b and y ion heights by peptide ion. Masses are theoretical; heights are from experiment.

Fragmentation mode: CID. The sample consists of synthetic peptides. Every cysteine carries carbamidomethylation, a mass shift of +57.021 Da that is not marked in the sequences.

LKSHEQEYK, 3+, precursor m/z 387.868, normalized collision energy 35
147.113   4.00 (y1)
233.642   4.00 (b4++)
242.186   5.00 (b2)
284.142   2.00 (y4++)
298.164   6.00 (b5++)
310.176   40.99 (y2)
329.218   1.00 (b3)
348.664   2.00 (y5++)
362.193   5.00 (b6++)
417.193   8.00 (y6++)
426.714   37.01 (b7++)
439.219   3.00 (y3)
460.709   100.00 (y7++)
466.277   23.00 (b4)
508.246   12.00 (b8++)
524.757   62.99 (y8++)
567.277   5.00 (y4)
595.320   1.00 (b5)
696.320   8.00 (y5)
920.411   2.00 (y7)

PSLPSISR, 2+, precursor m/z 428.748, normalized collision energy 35
185.092   11.00 (b2)
280.164   35.01 (y5++)
298.176   15.00 (b3)
336.706   8.00 (y6++)
395.229   1.00 (b4)
462.267   3.00 (y4)
559.320   100.00 (y5)
672.404   21.00 (y6)
759.436   11.00 (y7)

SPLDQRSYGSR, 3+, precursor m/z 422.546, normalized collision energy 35
175.119   2.35 (y1)
185.092   11.76 (b2)
298.176   7.06 (b3)
319.172   8.24 (y3)
349.185   4.71 (b6++)
363.188   3.53 (y6++)
392.701   9.41 (b7++)
413.203   37.65 (b4)
427.217   28.23 (y7++)
474.233   3.53 (b8++)
482.236   4.71 (y4)
484.731   77.66 (y8++)
541.262   100.00 (b5)
546.259   1.18 (b10++)
569.268   8.24 (y5)
589.799   17.65 (y10++)

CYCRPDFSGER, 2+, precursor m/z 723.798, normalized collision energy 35
298.145   4.17 (y5++)
304.162   4.17 (y2)
324.101   2.08 (b2)
361.183   4.17 (y3)
448.215   18.75 (y4)
482.236   16.66 (y8++)
484.132   4.17 (b3)
500.194   8.33 (b7++)
543.710   12.50 (b8++)
562.251   18.75 (y9++)
572.221   4.17 (b9++)
595.283   29.17 (y5)
640.233   2.08 (b4)
643.783   45.83 (y10++)
710.310   12.50 (y6)
807.363   54.15 (y7)
852.313   25.00 (b6)
963.464   8.33 (y8)
999.381   16.66 (b7)
1086.413   16.66 (b8)
1143.435   10.42 (b9)
1272.477   100.00 (b10)

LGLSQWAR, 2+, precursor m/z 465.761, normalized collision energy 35
171.113   11.00 (b2)
175.119   12.00 (y1)
246.156   17.00 (y2)
280.651   4.00 (y4++)
284.197   14.00 (b3)
324.167   2.00 (y5++)
371.229   18.01 (b4)
380.709   49.00 (y6++)
409.219   4.00 (y7++)
432.235   41.99 (y3)
499.287   9.00 (b5)
560.294   39.99 (y4)
647.326   100.00 (y5)
685.367   4.00 (b6)
756.404   6.00 (b7)
760.410   23.00 (y6)
817.432   29.00 (y7)